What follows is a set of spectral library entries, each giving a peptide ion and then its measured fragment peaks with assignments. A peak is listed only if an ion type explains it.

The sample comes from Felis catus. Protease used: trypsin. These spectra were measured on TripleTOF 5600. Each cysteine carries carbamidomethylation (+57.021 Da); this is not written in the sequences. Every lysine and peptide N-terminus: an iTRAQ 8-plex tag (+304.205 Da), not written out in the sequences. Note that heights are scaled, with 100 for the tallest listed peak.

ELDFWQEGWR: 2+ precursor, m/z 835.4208
	mass_to_charge: 159.089 RelativeIntensity: 68 ion: imm(W)
	mass_to_charge: 175.116 RelativeIntensity: 50 ion: y1+
	mass_to_charge: 401.195 RelativeIntensity: 38 ion: y3-NH3+
	mass_to_charge: 406.259 RelativeIntensity: 33 ion: a1+
	mass_to_charge: 418.218 RelativeIntensity: 59 ion: y3+
	mass_to_charge: 662.377 RelativeIntensity: 91 ion: b3+
	mass_to_charge: 809.432 RelativeIntensity: 41 ion: b4+
	mass_to_charge: 861.405 RelativeIntensity: 42 ion: y6+
	mass_to_charge: 990.440 RelativeIntensity: 34 ion: y7-H2O+
	mass_to_charge: 1008.455 RelativeIntensity: 100 ion: y7+
	mass_to_charge: 1123.508 RelativeIntensity: 64 ion: y8+
	mass_to_charge: 1236.593 RelativeIntensity: 32 ion: y9+
Conf.: very high

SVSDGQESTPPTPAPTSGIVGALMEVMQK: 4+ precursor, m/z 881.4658
	mass_to_charge: 171.112 RelativeIntensity: 21 ion: int GI
	mass_to_charge: 261.090 RelativeIntensity: 27 ion: int ME
	mass_to_charge: 305.209 RelativeIntensity: 27 ion: tag ion
	mass_to_charge: 360.159 RelativeIntensity: 21 ion: int MEV
	mass_to_charge: 392.242 RelativeIntensity: 81 ion: b1+
	mass_to_charge: 451.316 RelativeIntensity: 100 ion: y1+
	mass_to_charge: 456.246 RelativeIntensity: 24 ion: int PTSGI
	mass_to_charge: 491.312 RelativeIntensity: 73 ion: b2+
	mass_to_charge: 560.322 RelativeIntensity: 20 ion: b3-H2O+
	mass_to_charge: 562.356 RelativeIntensity: 40 ion: y2-NH3+
	mass_to_charge: 578.338 RelativeIntensity: 65 ion: b3+
	mass_to_charge: 579.377 RelativeIntensity: 44 ion: y2+
	mass_to_charge: 693.368 RelativeIntensity: 97 ion: b4+
	mass_to_charge: 693.390 RelativeIntensity: 64 ion: y3-NH3+
	mass_to_charge: 710.427 RelativeIntensity: 50 ion: y3+
	mass_to_charge: 750.395 RelativeIntensity: 34 ion: b5+
	mass_to_charge: 809.487 RelativeIntensity: 42 ion: y4+
	mass_to_charge: 878.447 RelativeIntensity: 55 ion: b6+
	mass_to_charge: 938.507 RelativeIntensity: 26 ion: y5+
	mass_to_charge: 1007.476 RelativeIntensity: 43 ion: b7+
	mass_to_charge: 1069.576 RelativeIntensity: 21 ion: y6+
	mass_to_charge: 1076.521 RelativeIntensity: 31 ion: b8-H2O+
	mass_to_charge: 1094.517 RelativeIntensity: 36 ion: b8+
	mass_to_charge: 1177.570 RelativeIntensity: 58 ion: b9-H2O+
	mass_to_charge: 1195.564 RelativeIntensity: 46 ion: b9+
	mass_to_charge: 1310.702 RelativeIntensity: 20 ion: y9+
Conf.: very high

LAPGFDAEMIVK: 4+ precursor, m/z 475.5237
	mass_to_charge: 102.056 RelativeIntensity: 4 ion: imm(E)
	mass_to_charge: 104.052 RelativeIntensity: 9 ion: imm(M)
	mass_to_charge: 390.298 RelativeIntensity: 10 ion: a1+
	mass_to_charge: 417.175 RelativeIntensity: 48 ion: int PGFD
	mass_to_charge: 418.293 RelativeIntensity: 100 ion: b1+
	mass_to_charge: 451.318 RelativeIntensity: 65 ion: y1+
	mass_to_charge: 461.339 RelativeIntensity: 7 ion: a2+
	mass_to_charge: 488.215 RelativeIntensity: 7 ion: int PGFDA
	mass_to_charge: 489.339 RelativeIntensity: 53 ion: b2+
	mass_to_charge: 550.378 RelativeIntensity: 38 ion: y2+
	mass_to_charge: 617.255 RelativeIntensity: 10 ion: int PGFDAE
	mass_to_charge: 643.409 RelativeIntensity: 7 ion: b4+
	mass_to_charge: 663.471 RelativeIntensity: 6 ion: y3+
	mass_to_charge: 905.503 RelativeIntensity: 12 ion: b6+
	mass_to_charge: 1105.579 RelativeIntensity: 10 ion: b8+
Conf.: very high

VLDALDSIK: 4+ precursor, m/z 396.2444
	mass_to_charge: 300.158 RelativeIntensity: 16 ion: int LDA
	mass_to_charge: 305.214 RelativeIntensity: 32 ion: tag ion
	mass_to_charge: 376.279 RelativeIntensity: 16 ion: a1+
	mass_to_charge: 404.284 RelativeIntensity: 100 ion: b1+
	mass_to_charge: 451.321 RelativeIntensity: 98 ion: y1+
	mass_to_charge: 517.365 RelativeIntensity: 25 ion: b2+
	mass_to_charge: 564.408 RelativeIntensity: 9 ion: y2+
	mass_to_charge: 632.393 RelativeIntensity: 67 ion: b3+
	mass_to_charge: 703.421 RelativeIntensity: 29 ion: b4+
	mass_to_charge: 766.471 RelativeIntensity: 8 ion: y4+
	mass_to_charge: 931.561 RelativeIntensity: 10 ion: b6+
Conf.: very high